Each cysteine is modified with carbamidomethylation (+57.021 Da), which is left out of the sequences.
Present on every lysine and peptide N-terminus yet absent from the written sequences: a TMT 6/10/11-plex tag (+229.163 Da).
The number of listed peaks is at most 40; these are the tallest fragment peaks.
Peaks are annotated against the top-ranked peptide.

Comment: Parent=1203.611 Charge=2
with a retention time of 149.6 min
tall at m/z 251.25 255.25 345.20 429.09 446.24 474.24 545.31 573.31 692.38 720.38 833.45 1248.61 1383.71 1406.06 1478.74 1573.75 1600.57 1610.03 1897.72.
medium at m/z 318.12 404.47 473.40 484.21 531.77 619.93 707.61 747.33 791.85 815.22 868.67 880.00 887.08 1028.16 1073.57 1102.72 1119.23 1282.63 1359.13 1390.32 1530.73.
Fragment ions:
1248.61  y12
1573.75  y15 +PLD
345.20  b1 +D
474.24  b2 +E
573.31  b3 +V
720.38  b4 +F
833.45  b5 +L
318.12  y2-17
446.24  a2
545.31  a3
692.38  a4
Top candidate: DEVFLPLDSPSGNITGTVCR
Certainty: 90%
Close rivals: none
Molecular formula: C101[13C]4H169N26[15N]O35S
Theoretical neutral mass: 2405.2100 Da
Matched intensity: 49%
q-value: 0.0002
Observed mass: 2405.207 Da
Residues the ladder does not order: P6-D8, S9-R20

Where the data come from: Sample organism: Cyprinodon variegatus. Liver proteins extracted in urea/thiourea/CHAPS by sonication, acetone precipitated, trypsin digested, TMT10-plex labelled, pooled, high-pH reversed-phase fractionated into 8 fractions; nanoLC (EASY-nLC) ESI-MS/MS on LTQ Orbitrap Elite. Experimental condition: run type: fraction series; material: liver; sex: male; TMT mix: 5 ethinyl estradiol 100 ng/L pools and 5 solvent control (DMSO) pools; time: 7 days exposure. The digesting enzyme was trypsin. For these measurements the instrument was LTQ Orbitrap Elite.